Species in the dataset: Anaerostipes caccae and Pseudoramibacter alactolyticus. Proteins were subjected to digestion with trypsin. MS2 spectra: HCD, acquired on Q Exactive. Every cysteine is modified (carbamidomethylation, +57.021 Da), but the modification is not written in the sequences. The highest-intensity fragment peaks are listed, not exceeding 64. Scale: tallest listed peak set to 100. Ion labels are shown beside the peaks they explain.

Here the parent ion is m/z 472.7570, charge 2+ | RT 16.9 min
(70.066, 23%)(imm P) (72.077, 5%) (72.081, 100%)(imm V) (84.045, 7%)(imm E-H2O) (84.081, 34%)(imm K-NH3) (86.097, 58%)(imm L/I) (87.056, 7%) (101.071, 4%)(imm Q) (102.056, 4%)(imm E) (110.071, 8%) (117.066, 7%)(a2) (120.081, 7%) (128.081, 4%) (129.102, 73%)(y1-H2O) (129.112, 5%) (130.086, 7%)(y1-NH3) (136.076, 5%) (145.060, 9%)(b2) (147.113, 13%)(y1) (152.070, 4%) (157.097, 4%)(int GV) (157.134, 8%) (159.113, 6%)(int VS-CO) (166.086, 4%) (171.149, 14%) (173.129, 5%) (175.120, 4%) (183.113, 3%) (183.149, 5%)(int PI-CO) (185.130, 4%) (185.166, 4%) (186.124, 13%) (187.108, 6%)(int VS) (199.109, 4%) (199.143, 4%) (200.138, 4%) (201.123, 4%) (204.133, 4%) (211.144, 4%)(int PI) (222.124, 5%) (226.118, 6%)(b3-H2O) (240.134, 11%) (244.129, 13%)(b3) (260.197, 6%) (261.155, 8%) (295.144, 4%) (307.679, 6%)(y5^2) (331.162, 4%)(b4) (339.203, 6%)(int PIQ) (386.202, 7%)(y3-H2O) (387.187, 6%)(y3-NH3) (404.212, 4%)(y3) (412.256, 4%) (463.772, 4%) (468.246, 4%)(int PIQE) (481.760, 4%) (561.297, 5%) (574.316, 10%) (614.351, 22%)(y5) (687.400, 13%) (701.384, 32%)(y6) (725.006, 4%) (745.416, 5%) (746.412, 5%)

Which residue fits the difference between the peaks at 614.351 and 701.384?
That is a gap of 87.033, so it matches serine (S) (residue mass 87.032).

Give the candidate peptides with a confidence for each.
SGVSPIQEK
Posterior probability: 0.99

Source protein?
Threonine synthase (thrC, B0MBY8, Anaerostipes caccae), residues 169 to 177.